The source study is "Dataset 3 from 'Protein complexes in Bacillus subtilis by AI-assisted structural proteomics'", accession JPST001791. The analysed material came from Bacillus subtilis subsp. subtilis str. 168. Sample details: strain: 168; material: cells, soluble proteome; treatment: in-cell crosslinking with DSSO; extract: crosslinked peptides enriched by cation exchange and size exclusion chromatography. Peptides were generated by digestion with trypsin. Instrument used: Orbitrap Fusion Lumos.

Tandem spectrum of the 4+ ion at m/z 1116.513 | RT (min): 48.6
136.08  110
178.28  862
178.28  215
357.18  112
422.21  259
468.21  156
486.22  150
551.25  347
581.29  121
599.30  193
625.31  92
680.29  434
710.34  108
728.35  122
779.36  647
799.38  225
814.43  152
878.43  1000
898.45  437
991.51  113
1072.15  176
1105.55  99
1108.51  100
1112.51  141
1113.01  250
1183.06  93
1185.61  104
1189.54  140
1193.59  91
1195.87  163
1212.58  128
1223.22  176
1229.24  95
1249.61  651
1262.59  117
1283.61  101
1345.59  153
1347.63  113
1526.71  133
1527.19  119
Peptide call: EGVEAIEAVGQEFDPNLHQAVMQAEDENYGSNIVVEEM(+15.99)QK, 90%
Mods: oxidation on M38 | Formula: C189H292N50O71S2 | Monoisotopic mass: 4462.0217 Da | Explained intensity: 67% | Cleavages seen: 16 of 39 | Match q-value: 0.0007 | Protein match: Protein GrpE (grpE, P15874) | Position in protein: 130-169 | Organism: Bacillus subtilis | Observed mass: 4462.023 Da | Order not fixed by the main ion series: E1-A5, G10-E12, F13-M22, Q23-E27, N28-Y29, G30-S31, M38-K40
Fragment annotation: 136.08 imm(Y); 357.18 internal GVEA; 422.21 y3; 468.21 b5-H2O; 486.22 b5; 551.25 y4; 581.29 b6-H2O; 599.30 b6; 625.31 y11++; 680.29 y5; 710.34 b7-H2O; 728.35 b7; 779.36 y6; 799.38 b8; 814.43 y7-CH4SO; 878.43 y7; 898.45 b9; 991.51 y8; 1105.55 y9; 1183.06 b22++; 1185.61 y11-CH4SO; 1212.58 b12; 1249.61 y11; 1526.71 y13